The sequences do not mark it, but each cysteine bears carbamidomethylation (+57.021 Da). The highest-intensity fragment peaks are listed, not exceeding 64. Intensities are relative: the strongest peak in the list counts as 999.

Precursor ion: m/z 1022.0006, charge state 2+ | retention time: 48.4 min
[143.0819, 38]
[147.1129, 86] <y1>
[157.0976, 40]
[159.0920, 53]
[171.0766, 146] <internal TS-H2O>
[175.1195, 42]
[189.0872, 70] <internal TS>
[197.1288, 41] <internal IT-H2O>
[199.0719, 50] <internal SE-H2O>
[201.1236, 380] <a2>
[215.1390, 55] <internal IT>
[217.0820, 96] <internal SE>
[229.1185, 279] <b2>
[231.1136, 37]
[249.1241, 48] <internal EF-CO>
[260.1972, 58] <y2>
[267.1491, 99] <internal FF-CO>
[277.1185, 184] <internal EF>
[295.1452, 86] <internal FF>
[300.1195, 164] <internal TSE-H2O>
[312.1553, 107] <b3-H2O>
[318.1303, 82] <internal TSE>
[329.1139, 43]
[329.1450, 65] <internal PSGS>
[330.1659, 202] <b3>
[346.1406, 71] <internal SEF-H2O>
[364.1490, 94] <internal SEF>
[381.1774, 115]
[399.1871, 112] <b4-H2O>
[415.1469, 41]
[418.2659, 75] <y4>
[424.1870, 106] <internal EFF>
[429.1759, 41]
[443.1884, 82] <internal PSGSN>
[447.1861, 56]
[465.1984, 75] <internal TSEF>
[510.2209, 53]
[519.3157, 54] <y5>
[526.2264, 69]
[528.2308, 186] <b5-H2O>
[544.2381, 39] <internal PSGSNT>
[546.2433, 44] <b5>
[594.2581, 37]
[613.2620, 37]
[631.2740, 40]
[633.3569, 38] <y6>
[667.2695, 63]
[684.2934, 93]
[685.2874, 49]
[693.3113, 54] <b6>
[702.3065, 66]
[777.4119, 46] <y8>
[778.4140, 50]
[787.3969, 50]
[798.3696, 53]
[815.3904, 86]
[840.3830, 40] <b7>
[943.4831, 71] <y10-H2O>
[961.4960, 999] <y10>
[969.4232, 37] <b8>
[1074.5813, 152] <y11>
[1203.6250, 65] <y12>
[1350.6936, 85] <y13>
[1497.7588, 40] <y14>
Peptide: DITSEFFEIPSGSNTSAIK 99%
Intensity explained: 80%; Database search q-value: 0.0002; Precursor neutral mass: 2041.987 Da; Order not shown by the fragments: D1-I2, S4-E5, P10-S11, G12-S13, S16-A17

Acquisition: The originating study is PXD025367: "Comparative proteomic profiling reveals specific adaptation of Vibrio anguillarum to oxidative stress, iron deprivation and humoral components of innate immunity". Organism of origin: Vibrio anguillarum. The study examines how the fish pathogen Vibrio anguillarum adapts its proteome to conditions mimicking vibriosis: growth phase, oxidative stress, iron limitation and exposure to salmon serum (complement). Cell pellets and secretomes were profiled by label-free proteomics. Proteins were digested with trypsin. Spectra from Q Exactive, fragmentation method HCD.